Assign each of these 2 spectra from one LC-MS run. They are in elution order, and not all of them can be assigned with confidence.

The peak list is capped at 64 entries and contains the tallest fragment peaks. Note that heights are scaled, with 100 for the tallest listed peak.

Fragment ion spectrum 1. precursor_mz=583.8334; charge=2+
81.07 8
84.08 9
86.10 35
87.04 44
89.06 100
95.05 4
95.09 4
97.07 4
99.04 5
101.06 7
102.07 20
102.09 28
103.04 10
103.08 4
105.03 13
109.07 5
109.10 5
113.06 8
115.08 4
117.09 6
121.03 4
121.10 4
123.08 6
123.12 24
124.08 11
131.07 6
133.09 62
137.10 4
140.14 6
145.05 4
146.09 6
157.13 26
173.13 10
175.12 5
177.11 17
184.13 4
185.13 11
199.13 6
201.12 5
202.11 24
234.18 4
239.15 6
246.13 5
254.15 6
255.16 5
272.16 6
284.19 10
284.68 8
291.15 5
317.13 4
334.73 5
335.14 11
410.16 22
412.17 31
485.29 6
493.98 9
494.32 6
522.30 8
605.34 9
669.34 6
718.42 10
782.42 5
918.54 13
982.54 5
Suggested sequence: unassigned

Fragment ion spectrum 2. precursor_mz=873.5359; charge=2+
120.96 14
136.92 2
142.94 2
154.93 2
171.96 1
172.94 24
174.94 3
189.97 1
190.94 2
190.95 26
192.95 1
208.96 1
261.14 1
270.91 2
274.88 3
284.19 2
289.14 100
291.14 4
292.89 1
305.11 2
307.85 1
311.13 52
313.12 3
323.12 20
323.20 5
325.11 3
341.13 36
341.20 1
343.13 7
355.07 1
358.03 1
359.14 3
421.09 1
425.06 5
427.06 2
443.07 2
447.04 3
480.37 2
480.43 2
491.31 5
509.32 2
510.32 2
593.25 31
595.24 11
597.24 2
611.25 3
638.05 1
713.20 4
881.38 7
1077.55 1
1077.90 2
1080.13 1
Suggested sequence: none found

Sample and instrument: Taxon: Mycolicibacterium smegmatis MC2 155. Interactome of the ClpC1 unfoldase in Mycolicibacterium smegmatis was profiled by co-immunoprecipitation of FLAG-tagged ClpC1 constructs and LC-MS/MS. Constructs were wild type, a Walker B trap mutant, the N-terminal domain only and the core without the N-terminal domain, with an empty-vector control, in biological triplicates. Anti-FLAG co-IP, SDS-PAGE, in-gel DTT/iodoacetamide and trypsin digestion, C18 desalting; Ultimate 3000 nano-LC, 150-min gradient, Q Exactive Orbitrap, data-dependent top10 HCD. Protein cleavage by trypsin. Data acquired on Q Exactive.